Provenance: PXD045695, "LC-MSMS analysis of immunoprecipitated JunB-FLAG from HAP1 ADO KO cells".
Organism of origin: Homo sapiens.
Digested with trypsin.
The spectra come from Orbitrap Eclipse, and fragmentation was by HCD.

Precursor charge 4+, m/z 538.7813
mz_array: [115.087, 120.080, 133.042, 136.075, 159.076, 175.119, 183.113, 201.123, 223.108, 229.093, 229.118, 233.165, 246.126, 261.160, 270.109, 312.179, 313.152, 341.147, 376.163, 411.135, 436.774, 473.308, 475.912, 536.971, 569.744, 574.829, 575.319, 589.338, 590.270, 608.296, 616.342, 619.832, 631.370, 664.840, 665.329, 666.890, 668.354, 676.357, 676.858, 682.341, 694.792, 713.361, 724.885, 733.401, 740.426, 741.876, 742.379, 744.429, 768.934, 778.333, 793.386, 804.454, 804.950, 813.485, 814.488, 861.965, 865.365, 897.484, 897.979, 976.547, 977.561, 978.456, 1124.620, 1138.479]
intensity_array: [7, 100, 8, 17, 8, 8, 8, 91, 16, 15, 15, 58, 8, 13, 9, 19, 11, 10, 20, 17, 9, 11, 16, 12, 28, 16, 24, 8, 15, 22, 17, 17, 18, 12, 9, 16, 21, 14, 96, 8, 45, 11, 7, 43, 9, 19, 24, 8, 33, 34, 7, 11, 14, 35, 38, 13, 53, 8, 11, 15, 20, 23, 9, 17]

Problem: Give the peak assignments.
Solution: 175.119 is y1 +R, 616.342 is y6, 744.429 is y7 +K, 436.774 is y8 2+ +K, 574.829 is y10 2+ +FE, 631.370 is y11 2+ +L, 666.890 is y12 2+ +A, 740.426 is y13 2+ +F, 768.934 is y14 2+ +G, 804.454 is y15 2+ +A, 861.965 is y16 2+ +D, 897.484 is y17 2+ +A, 270.109 is b3-H2O, 341.147 is b4-H2O, 120.080 is imm(F), 804.950 is y15 2+ isotope, 897.979 is y17 2+ isotope

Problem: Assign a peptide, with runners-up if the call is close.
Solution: ESAAADAGFALFEKKGALAER
Confidence: 99%
Further peaks fit a co-eluting peptide: DLSYC(cam)LSGMYDHR (3+, m/z 539.57): 229.118 is b2, 312.179 is y2, 590.270 is y4, 778.333 is y6, 865.365 is y7, 978.456 is y8, 1138.479 is y9